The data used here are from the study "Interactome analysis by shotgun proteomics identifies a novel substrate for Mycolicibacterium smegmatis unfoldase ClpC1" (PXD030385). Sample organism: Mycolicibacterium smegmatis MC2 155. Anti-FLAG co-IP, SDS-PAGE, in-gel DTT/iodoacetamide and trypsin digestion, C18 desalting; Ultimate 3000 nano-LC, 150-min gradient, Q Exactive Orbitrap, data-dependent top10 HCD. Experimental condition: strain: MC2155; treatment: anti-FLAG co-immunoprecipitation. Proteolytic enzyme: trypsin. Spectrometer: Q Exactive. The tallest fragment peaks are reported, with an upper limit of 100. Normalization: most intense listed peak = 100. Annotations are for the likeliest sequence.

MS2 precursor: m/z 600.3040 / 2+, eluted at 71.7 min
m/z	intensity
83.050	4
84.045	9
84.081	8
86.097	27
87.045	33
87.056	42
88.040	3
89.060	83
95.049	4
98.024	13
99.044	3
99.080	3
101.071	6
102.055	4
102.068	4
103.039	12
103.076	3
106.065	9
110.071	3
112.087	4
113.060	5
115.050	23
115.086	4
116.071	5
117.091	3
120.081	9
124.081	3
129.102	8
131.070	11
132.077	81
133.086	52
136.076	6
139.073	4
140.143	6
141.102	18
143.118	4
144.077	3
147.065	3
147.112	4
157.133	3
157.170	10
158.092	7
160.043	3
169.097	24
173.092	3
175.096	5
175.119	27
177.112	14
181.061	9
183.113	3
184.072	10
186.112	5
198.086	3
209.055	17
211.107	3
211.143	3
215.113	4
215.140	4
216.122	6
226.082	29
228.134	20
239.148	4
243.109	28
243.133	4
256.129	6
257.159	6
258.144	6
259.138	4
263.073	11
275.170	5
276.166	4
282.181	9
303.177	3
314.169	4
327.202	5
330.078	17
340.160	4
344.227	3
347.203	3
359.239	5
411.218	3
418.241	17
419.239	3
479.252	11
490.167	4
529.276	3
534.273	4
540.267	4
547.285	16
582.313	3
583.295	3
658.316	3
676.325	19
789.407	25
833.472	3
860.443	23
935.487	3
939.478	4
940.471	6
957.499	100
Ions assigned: 175.119 [y1], 276.166 [y2], 347.203 [y3], 418.241 [y4], 547.285 [y5], 676.325 [y6], 789.407 [y7], 860.443 [y8], 957.499 [y9], 479.252 [y9^2], 243.109 [b2], 340.160 [b3], 158.092 [y1-NH3], 259.138 [y2-NH3], 529.276 [y5-H2O], 658.316 [y6-H2O], 940.471 [y9-NH3], 534.273 [y10-H2O^2], 226.082 [b2-NH3], 87.056 [a1], 215.113 [a2], 282.181 [internal-PAL], 314.169 [internal-ALE], 540.267 [internal-PALEE], 84.045 [Imm-E-H2O], 86.097 [Imm-L/I], 101.071 [Imm-Q], 102.055 [Imm-E], 112.087 [Imm-R-NH3]
Ranking:
#1 NQPALEEAATR [0.99]
PTMs: none; Formula: C49H82N16O19; Precursor error: -0.6 ppm; Intensity explained: 40%; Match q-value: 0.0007; Protein: HBHA-like protein (MSMEG_0919, Q3I5Q7); Protein positions: 122-132; Taxon: Mycolicibacterium smegmatis; Neutral mass: 1198.593 Da; Order not shown by the fragments: N1-Q2